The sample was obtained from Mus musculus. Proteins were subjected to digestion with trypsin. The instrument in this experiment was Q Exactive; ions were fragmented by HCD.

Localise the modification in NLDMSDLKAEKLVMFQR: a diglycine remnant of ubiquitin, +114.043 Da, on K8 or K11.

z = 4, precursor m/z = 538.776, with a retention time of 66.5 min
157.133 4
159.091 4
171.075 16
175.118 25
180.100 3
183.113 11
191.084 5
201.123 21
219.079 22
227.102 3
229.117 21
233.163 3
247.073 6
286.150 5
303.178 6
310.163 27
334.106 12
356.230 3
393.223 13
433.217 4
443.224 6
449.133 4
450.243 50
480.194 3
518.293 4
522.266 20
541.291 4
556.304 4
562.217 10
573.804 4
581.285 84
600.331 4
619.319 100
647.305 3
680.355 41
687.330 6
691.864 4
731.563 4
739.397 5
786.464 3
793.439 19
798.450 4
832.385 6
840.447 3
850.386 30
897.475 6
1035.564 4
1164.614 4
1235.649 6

Placement on K11 fits y7 at 1035.564, y8 at 1164.614 and y9 at 1235.649; placement on K8 does not. The modification sits at K11, so the peptide is NLDMSDLKAEK[GG]LVMFQR.

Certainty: firm
Annotation: y1 175.118, y2 303.178, y3 450.243, y4 581.285, y5 680.355, y6 793.439, y7 1035.564, y7^2 518.293, y8 1164.614, y9 1235.649, y2-17 286.150, y3-17 433.217, y8-18^2 573.804, internal DMS 334.106, internal AEK[GG] 443.224, internal DMSD 449.133, internal AEK[GG]L 556.304